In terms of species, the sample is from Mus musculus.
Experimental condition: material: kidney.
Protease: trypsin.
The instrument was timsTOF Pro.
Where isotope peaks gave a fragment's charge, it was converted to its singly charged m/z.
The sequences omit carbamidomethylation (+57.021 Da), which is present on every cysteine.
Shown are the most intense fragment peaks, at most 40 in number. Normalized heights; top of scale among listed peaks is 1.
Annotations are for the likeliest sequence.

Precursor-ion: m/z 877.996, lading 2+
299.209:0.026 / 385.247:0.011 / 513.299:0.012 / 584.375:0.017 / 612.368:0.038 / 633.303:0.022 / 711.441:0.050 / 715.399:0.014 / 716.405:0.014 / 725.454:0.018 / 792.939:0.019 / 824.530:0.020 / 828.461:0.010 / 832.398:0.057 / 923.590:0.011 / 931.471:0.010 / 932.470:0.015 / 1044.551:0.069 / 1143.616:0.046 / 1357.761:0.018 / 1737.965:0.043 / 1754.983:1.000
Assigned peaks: 633.30 (y_5), 832.40 (y_7), 931.47 (y_8), 1044.55 (y_9), 1143.62 (y_10), 1357.76 (y_11), 792.94 (y_14++), 828.46 (y_15++), 612.37 (b_6), 711.44 (b_7), 824.53 (b_8), 923.59 (b_9), 584.38 (a_6), 1754.98 (precursor), 385.25 (int(VAK[+86.0368]))
Leading candidate: VAGVAK[+86.0368]VLVAQHDAYK
Match probability: 0.90
Lower-ranked matches: n/a
Formula: C80H131N21O23
Calculated mass: 1753.9727 Da
From protein: Electron transfer flavoprotein subunit alpha, mitochondrial (Etfa, Q99LC5)
Protein positions: 70-85
Taxon: Mus musculus
Measured neutral mass: 1753.977 Da
Order taken from the database: G3-A5, A10-Q11, H12-K16